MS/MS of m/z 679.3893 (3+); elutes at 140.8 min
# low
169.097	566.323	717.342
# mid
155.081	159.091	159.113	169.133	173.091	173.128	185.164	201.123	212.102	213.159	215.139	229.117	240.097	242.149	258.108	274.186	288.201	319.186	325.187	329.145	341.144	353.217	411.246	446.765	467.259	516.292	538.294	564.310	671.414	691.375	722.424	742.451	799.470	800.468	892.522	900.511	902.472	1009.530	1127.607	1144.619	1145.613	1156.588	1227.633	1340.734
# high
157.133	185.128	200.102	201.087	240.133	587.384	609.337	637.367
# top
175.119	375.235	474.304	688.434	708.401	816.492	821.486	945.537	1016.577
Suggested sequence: VPAALNAALAQAEQTLVSIR
Confidence: 99%
Modifications: none
Error: +1.7 ppm
Explained intensity: 78%
Bond coverage: 14 of 19
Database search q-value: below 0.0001
Protein match: Paraquat-inducible protein, putative (SPO1249, Q5LU11)
Location: 586-605
Explained peaks: {"y1 +R": 175.119, "y2 +I": 288.201, "y3 +S": 375.235, "y4 +V": 474.304, "y5 +L": 587.384, "y6 +T": 688.434, "y7 +Q": 816.492, "y8 +E": 945.537, "y9 +A": 1016.577, "y10 +Q": 1144.619, "b6": 566.323, "b7 +A": 637.367, "b8 +A": 708.401, "b9 +L": 821.486, "b10 +A": 892.522, "y6-NH3": 671.414, "y7-NH3": 799.470, "y10-NH3": 1127.607, "y10-NH3++": 564.310, "b8-NH3": 691.375, "a2": 169.133, "int(AL-CO)": 157.133, "int(PA)": 169.097, "int(AE-CO)": 173.091, "int(SI-CO)": 173.128, "int(AL)": 185.128, "int(LV-CO)": 185.164, "int(AQ)": 200.102, "int(AE)": 201.087, "int(SI)": 201.123, "int(LV)": 213.159, "int(TL)": 215.139, "int(EQ-H2O)": 240.097, "int(PAA)": 240.133, "int(EQ)": 258.108, "int(QAE)": 329.145, "int(PAAL)": 353.217, "int(PAALN)": 467.259, "int(PAALNA)": 538.294}

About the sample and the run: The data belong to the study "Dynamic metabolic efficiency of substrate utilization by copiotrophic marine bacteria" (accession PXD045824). The study covers Alteromonas macleodii and Ruegeria pomeroyi DSS-3. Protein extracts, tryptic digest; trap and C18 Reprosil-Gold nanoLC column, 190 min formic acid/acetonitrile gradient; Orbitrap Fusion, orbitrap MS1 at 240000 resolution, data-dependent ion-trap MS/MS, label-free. The sample: strain: DSS-3; material: cells; medium: glucose + acetate. Digestion enzyme: trypsin. Instrument = Orbitrap Fusion.